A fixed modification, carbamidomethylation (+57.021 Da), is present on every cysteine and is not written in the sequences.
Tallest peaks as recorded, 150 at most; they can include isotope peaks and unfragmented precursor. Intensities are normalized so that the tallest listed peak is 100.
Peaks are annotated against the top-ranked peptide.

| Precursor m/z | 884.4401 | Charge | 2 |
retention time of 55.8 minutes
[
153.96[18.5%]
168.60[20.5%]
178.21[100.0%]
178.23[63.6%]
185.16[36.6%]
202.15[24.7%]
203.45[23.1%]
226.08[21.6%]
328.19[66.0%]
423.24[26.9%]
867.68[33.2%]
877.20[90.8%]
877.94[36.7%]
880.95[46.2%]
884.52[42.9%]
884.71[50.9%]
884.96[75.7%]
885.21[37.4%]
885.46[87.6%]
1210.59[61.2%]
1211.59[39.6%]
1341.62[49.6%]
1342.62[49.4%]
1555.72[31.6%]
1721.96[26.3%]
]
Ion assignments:
| m/z | ion |
|---|---|
| 423.24 | y3 +TFR |
| 1210.59 | y9 |
| 1341.62 | y10 +M |
| 1555.72 | y12 +DV |
| 328.19 | b3 +IVD |
| 185.16 | a2 |
| 1211.59 | y9 iso1 |
| 1342.62 | y10 iso1 |
Best match: IVDVMDSSQQK(+114.04)TFR
Reliability: probable, 90%
PTMs: a diglycine remnant of ubiquitin on K11
Molecular formula: C74H122N22O26S
Calculated mass: 1766.8621 Da
Precursor error: +2.0 ppm
Cleavages seen: 5 of 13
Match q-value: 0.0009
Species: Homo sapiens
Order not fixed by the main ion series: I1-V2, D6-K11, T12-R14

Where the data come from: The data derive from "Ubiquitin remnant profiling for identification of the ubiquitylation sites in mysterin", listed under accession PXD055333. The biological source of the sample is Homo sapiens. The sample: strain: HEK293T; material: cells; genotype: mysterin RING finger mutant (H4014N) overexpression; extract: K-ε-GG ubiquitin remnant peptide enrichment. The proteins had been digested by trypsin. MS instrument: Orbitrap Fusion Lumos | fragmentation: HCD.